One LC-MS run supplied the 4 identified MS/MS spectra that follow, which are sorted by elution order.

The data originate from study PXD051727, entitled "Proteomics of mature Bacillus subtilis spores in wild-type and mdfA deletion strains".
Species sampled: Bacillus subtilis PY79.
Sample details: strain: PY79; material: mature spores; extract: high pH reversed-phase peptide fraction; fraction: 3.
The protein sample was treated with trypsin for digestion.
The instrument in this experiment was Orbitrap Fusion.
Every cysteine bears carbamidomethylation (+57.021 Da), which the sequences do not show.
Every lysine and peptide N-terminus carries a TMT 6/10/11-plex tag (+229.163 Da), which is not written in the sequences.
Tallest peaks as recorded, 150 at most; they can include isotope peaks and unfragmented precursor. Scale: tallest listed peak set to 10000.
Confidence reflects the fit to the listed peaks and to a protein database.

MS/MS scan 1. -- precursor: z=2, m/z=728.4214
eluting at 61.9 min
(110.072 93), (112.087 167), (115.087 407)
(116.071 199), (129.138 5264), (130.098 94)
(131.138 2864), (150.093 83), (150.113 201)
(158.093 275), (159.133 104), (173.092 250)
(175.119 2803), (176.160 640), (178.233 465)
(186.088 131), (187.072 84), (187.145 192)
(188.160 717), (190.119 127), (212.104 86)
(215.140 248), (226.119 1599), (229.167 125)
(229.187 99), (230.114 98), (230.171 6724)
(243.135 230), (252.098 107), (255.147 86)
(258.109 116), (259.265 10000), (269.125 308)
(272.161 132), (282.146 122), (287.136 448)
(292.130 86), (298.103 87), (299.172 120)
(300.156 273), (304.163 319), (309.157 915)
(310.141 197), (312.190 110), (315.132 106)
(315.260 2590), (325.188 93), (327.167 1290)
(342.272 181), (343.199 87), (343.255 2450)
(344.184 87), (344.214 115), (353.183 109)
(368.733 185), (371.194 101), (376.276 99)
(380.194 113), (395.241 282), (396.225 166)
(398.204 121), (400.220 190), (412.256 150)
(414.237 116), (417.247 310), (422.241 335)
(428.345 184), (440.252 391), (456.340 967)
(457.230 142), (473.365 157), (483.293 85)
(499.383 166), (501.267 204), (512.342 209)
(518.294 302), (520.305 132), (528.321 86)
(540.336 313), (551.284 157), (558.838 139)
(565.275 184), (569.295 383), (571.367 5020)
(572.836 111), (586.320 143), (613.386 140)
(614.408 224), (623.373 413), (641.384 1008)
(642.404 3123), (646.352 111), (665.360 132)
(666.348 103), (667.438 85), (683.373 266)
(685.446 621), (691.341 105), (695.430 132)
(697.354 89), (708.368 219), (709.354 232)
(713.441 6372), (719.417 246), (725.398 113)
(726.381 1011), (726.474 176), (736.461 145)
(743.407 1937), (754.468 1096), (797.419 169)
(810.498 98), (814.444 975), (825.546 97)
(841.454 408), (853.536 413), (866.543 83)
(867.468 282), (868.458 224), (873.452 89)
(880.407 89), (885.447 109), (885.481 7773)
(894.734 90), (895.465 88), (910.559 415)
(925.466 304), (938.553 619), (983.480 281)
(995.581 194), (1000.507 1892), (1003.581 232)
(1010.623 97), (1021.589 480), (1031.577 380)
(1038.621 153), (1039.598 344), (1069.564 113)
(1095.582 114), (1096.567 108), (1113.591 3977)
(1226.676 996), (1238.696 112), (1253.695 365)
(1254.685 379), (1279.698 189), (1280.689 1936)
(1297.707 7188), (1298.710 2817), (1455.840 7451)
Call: ILDAAPQTLER
Confidence: 99%
Lower-ranked matches: none in contention
Order taken from the database: none
Fragment assignments: {"112.087": "imm. R-NH3", "129.138": "tag reporter", "131.138": "tag reporter", "158.093": "y1-NH3", "175.119": "y1", "187.072": "DA internal", "187.145": "TL-CO internal", "212.104": "QT-H2O internal", "215.140": "TL internal", "226.119": "PQ internal", "230.114": "QT internal", "230.171": "tag ion", "243.135": "LE internal", "258.109": "DAA internal", "287.136": "y2-NH3", "300.156": "LDA internal", "304.163": "y2", "309.157": "PQT-H2O internal", "315.260": "a1", "325.188": "QTL-H2O internal", "327.167": "PQT internal", "343.199": "QTL internal", "343.255": "b1", "344.184": "TLE internal", "371.194": "LDAA internal", "398.204": "APQT internal", "400.220": "y3-NH3", "417.247": "y3", "428.345": "a2", "440.252": "PQTL internal", "456.340": "b2", "501.267": "y4-NH3", "518.294": "y4", "569.295": "PQTLE internal", "571.367": "b3", "614.408": "a4", "642.404": "b4", "646.352": "y5", "685.446": "a5", "695.430": "b5-H2O", "713.441": "b5", "719.417": "precursor-H2O 2+", "725.398": "y6-H2O", "726.381": "y6-NH3", "743.407": "y6", "797.419": "y7-NH3", "810.498": "b6", "814.444": "y7", "867.468": "y8-H2O", "868.458": "y8-NH3", "885.481": "y8", "910.559": "a7", "938.553": "b7", "983.480": "y9-NH3", "1000.507": "y9", "1021.589": "b8-H2O", "1039.598": "b8", "1095.582": "y10-H2O", "1096.567": "y10-NH3", "1113.591": "y10", "1455.840": "precursor"}

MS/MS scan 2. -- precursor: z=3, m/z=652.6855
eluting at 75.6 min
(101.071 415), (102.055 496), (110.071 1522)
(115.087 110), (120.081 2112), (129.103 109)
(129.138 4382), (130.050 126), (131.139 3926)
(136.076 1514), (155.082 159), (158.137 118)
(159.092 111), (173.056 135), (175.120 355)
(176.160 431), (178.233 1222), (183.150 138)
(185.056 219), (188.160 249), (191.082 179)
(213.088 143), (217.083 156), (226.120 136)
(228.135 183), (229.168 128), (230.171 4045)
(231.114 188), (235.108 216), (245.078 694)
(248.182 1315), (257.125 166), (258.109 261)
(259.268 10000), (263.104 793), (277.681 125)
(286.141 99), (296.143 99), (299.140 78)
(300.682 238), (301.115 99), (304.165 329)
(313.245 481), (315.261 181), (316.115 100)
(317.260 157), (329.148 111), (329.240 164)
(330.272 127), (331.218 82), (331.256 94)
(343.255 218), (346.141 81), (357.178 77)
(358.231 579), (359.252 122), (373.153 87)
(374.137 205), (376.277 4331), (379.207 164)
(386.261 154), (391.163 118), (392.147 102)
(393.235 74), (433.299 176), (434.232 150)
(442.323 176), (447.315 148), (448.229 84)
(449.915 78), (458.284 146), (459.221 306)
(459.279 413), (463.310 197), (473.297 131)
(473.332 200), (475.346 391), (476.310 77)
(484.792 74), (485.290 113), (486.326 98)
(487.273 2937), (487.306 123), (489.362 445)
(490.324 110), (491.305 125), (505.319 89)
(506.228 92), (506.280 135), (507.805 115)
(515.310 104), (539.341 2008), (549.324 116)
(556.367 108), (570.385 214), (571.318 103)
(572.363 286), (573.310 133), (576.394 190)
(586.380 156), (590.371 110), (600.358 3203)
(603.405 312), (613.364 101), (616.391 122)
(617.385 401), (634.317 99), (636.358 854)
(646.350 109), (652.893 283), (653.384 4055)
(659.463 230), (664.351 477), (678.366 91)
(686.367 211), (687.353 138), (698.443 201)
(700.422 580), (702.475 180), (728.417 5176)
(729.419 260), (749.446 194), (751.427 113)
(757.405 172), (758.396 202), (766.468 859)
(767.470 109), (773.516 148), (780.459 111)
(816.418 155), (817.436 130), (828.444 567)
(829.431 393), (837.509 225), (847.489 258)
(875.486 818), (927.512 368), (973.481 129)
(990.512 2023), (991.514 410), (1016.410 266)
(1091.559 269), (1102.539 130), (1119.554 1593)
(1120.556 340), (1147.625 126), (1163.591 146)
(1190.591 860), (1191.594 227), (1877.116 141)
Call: QELQFDEAINYK
Confidence: 99%
Lower-ranked matches: none in contention
Order taken from the database: I9-N10
Fragment assignments: {"101.071": "imm. Q", "102.055": "imm. E", "120.081": "imm. F", "129.138": "tag reporter", "131.139": "tag reporter", "136.076": "imm. Y", "217.083": "DE-CO internal", "228.135": "IN internal", "230.171": "tag ion", "235.108": "FD-CO internal", "245.078": "DE internal", "263.104": "FD internal", "316.115": "DEA internal", "358.231": "b1", "359.252": "y1-NH3", "374.137": "FDE-H2O internal", "376.277": "y1", "391.163": "QFD internal", "392.147": "FDE internal", "459.279": "a2", "487.273": "b2", "539.341": "y2", "572.363": "a3", "600.358": "b3", "636.358": "y3-NH3", "700.422": "a4", "728.417": "b4", "729.419": "b4 M+1", "749.446": "y4-NH3", "766.468": "y4", "767.470": "y4 M+1", "837.509": "y5", "847.489": "a5", "875.486": "b5", "973.481": "b6-NH3", "990.512": "b6", "991.514": "b6 M+1", "1091.559": "a7", "1102.539": "b7-NH3", "1119.554": "b7", "1120.556": "b7 M+1", "1190.591": "b8", "1191.594": "b8 M+1"}

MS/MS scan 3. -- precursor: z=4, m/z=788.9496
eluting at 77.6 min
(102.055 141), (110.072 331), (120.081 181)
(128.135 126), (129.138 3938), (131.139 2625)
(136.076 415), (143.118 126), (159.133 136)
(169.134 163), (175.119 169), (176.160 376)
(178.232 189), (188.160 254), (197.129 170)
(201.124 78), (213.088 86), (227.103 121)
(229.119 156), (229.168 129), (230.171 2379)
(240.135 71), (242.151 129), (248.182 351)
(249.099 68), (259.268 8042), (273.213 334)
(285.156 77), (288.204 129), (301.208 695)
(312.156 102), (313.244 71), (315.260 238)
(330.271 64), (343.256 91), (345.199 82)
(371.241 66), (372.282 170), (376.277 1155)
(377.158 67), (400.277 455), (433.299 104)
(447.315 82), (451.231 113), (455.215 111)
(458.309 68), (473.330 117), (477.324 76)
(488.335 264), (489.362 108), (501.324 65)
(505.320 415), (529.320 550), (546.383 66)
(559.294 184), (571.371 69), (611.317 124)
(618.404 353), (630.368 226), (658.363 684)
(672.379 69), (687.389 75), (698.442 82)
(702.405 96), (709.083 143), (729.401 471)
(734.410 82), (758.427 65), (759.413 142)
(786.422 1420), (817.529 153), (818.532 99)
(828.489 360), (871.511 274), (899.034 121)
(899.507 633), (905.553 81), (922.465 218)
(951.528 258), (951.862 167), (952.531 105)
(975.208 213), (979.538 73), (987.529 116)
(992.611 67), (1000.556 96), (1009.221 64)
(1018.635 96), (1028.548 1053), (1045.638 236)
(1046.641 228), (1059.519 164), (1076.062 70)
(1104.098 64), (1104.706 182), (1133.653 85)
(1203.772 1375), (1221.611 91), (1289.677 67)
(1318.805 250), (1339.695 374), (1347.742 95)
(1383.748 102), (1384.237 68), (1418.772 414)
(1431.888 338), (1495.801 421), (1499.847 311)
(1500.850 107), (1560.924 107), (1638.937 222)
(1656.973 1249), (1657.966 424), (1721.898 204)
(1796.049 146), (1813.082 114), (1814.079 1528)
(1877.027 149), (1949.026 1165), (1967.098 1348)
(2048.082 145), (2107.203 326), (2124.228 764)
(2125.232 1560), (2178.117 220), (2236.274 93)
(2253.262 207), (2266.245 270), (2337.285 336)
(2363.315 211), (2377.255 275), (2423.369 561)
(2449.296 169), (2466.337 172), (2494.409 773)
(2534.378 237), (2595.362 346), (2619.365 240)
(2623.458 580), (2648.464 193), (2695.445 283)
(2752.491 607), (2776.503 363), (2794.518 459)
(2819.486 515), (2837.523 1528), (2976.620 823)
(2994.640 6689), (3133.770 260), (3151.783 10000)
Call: AVEEAGIEPVDRPEIDVEKIEK
Confidence: 99%
Lower-ranked matches: none in contention
Order taken from the database: P9-D11
Fragment assignments: {"102.055": "imm. E", "128.135": "tag reporter", "129.138": "tag reporter", "131.139": "tag reporter", "230.171": "tag ion", "242.151": "AGI internal", "273.213": "a1", "301.208": "b1", "312.156": "PVD internal", "372.282": "a2", "376.277": "y1", "400.277": "b2", "455.215": "PEID internal", "488.335": "y4 2+", "501.324": "a3", "505.320": "y2", "529.320": "b3", "618.404": "y3", "630.368": "a4", "658.363": "b4", "709.083": "y14 3+", "729.401": "b5", "758.427": "a6", "786.422": "b6", "871.511": "a7", "899.034": "y11-NH3 2+", "899.507": "b7", "951.528": "y21 3+", "951.862": "y21 3+ M+1", "1000.556": "a8", "1028.548": "b8", "1104.706": "y5", "1203.772": "y6", "1318.805": "y7", "1339.695": "b11", "1431.888": "y8", "1495.801": "b12", "1560.924": "y9", "1721.898": "b14", "1814.079": "y11", "2125.232": "y14", "2178.117": "b18", "2236.274": "y15-H2O", "2648.464": "b20"}

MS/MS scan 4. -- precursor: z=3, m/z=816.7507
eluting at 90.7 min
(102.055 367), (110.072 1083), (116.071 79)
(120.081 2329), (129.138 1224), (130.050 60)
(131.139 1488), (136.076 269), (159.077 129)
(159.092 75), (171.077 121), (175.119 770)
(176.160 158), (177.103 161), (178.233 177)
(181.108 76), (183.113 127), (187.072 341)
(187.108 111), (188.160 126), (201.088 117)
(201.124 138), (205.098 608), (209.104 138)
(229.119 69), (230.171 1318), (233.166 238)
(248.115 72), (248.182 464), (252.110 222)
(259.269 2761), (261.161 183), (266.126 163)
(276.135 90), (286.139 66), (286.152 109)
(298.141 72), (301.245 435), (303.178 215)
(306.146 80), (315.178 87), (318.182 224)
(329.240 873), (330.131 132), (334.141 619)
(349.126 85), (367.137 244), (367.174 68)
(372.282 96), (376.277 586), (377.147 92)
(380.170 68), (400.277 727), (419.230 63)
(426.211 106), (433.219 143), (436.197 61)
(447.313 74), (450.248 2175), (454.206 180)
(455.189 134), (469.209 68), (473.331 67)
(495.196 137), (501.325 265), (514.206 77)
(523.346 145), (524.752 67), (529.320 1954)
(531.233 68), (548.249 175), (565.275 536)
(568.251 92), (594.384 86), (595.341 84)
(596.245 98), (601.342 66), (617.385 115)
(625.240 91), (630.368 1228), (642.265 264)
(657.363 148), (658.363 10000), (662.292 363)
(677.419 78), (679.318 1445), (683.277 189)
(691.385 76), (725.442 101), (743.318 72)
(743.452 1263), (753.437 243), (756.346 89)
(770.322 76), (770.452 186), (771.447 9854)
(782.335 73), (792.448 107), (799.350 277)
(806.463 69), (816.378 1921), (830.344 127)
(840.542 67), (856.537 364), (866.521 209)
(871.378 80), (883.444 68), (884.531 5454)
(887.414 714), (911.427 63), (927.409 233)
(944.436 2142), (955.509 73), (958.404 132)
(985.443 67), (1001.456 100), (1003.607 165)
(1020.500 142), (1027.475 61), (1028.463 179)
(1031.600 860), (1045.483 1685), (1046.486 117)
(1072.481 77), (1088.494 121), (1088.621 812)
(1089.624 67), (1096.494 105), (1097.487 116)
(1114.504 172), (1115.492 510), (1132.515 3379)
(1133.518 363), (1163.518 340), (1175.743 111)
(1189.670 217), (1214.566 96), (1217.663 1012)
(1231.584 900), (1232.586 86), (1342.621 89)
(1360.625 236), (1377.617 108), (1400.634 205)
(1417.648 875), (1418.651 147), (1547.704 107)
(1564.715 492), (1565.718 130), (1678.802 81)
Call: VAEEIIFGEVSTGAHNDFQR
Confidence: 99%
Lower-ranked matches: none in contention
Order taken from the database: A14-H15
Fragment assignments: {"102.055": "imm. E", "110.072": "imm. H", "120.081": "imm. F", "129.138": "tag reporter", "131.139": "tag reporter", "159.077": "TG internal", "175.119": "y1", "177.103": "FG-CO internal", "181.108": "AH-CO internal", "187.072": "GE internal", "187.108": "VS internal", "201.088": "AE internal", "201.124": "EV-CO internal", "205.098": "FG internal", "209.104": "AH internal", "229.119": "EV internal", "230.171": "tag ion", "233.166": "IF-CO internal", "252.110": "HN internal", "261.161": "IF internal", "266.126": "GAH internal", "276.135": "FQ internal", "286.139": "GEV internal", "286.152": "y2-NH3", "301.245": "a1", "303.178": "y2", "318.182": "IFG internal", "329.240": "b1", "330.131": "AEE internal", "334.141": "FGE internal", "367.137": "HND internal", "367.174": "TGAH internal", "372.282": "a2", "377.147": "NDF internal", "380.170": "GAHN internal", "400.277": "b2", "433.219": "y3-NH3", "450.248": "y3", "501.325": "a3", "514.206": "HNDF internal", "529.320": "b3", "548.249": "y4-NH3", "565.275": "y4", "630.368": "a4", "658.363": "b4", "662.292": "y5-NH3", "679.318": "y5", "743.452": "a5", "753.437": "b5-H2O", "771.447": "b5", "799.350": "y6-NH3", "856.537": "a6", "866.521": "b6-H2O", "884.531": "b6", "887.414": "y7", "927.409": "y8-NH3", "944.436": "y8", "1003.607": "a7", "1027.475": "y9-H2O", "1028.463": "y9-NH3", "1031.600": "b7", "1045.483": "y9", "1046.486": "y9 M+1", "1088.621": "b8", "1089.624": "b8 M+1", "1114.504": "y10-H2O", "1115.492": "y10-NH3", "1132.515": "y10", "1133.518": "y10 M+1", "1189.670": "a9", "1214.566": "y11-NH3", "1217.663": "b9", "1231.584": "y11", "1232.586": "y11 M+1", "1342.621": "y12-H2O", "1360.625": "y12", "1400.634": "y13-NH3", "1417.648": "y13", "1418.651": "y13 M+1", "1547.704": "y14-NH3", "1564.715": "y14", "1565.718": "y14 M+1"}